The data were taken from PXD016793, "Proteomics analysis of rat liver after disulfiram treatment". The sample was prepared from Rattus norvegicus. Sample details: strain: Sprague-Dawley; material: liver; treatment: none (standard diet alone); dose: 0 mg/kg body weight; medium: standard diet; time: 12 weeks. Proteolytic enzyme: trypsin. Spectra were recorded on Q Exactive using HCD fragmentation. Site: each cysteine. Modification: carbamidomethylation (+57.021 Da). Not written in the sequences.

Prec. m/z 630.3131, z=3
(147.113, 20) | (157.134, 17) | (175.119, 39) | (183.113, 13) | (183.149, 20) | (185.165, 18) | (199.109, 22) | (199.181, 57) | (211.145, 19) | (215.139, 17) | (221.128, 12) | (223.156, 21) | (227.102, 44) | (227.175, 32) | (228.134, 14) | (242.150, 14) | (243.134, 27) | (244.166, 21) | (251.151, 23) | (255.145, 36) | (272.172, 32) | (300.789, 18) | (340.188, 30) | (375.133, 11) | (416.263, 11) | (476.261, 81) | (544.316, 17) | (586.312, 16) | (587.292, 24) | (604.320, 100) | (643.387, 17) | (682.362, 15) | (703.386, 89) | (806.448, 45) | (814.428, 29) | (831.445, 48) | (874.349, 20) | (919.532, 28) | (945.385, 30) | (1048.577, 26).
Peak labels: {"y1 +R": 175.119, "y2 +P": 272.172, "y4 +GF": 476.261, "y5 +Q": 604.320, "y6 +V": 703.386, "y7 +Q": 831.445, "b2 +LE": 243.134, "y2-NH3": 255.145, "y5-NH3": 587.292, "y7-NH3": 814.428, "a2": 215.139, "internal QV": 228.134, "internal LQ": 242.150, "internal CVD": 375.133}
Hits:
  LEEQCVDALQVQGFPR	secure, 99%
Mods: only the fixed ones
Elemental formula: C81H129N23O27S
Theoretical neutral mass: 1887.9149 Da
Intensity explained: 48%
Cleavages seen: 7 of 15
Protein match: 5-oxoprolinase (Oplah, P97608)
Residues: 554-569
Precursor neutral mass: 1887.917 Da